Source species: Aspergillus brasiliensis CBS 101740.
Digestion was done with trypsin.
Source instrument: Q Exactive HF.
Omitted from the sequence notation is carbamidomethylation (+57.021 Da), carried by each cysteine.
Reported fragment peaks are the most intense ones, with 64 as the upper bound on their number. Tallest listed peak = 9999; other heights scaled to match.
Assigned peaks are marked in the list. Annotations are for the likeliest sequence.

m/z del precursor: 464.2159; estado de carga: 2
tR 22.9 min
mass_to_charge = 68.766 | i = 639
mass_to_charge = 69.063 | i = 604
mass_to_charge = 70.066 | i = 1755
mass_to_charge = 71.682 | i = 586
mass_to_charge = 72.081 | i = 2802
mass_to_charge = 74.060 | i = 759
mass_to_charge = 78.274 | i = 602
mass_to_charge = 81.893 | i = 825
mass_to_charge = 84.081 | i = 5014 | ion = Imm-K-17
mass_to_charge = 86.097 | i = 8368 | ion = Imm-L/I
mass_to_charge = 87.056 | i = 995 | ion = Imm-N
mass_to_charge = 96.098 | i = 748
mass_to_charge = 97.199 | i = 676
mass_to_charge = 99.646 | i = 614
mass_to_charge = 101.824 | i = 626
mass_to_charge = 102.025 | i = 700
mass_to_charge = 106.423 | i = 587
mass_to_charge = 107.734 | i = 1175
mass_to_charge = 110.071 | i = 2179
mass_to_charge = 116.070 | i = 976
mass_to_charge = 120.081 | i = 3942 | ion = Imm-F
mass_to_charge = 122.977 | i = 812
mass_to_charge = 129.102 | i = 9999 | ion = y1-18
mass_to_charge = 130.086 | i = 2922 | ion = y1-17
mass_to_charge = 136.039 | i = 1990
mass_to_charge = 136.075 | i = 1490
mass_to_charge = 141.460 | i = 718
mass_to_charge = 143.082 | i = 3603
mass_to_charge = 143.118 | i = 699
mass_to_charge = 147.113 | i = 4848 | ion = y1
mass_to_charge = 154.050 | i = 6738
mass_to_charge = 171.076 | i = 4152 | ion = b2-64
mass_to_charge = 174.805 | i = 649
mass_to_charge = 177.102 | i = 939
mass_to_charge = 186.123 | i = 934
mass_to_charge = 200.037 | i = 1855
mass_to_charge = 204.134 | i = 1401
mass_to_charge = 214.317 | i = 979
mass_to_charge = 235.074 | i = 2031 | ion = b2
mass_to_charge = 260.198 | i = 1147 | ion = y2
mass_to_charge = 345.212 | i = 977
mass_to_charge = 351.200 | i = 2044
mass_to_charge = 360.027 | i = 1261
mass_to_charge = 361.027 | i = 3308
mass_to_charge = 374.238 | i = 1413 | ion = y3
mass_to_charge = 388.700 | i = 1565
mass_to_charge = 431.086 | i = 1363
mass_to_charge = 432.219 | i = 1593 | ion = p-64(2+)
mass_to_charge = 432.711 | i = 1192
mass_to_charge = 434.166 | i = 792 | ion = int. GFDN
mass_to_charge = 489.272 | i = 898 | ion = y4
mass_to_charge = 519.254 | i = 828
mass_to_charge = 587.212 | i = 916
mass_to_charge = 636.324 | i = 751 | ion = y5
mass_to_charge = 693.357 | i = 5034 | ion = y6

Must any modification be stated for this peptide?
The answer is yes: oxidation on M2.

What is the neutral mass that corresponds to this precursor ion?
926.417 Da, calculated as (m/z − 1.00728) × 2.

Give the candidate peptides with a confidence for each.
  SM[+15.9949]GFDNLK (0.99)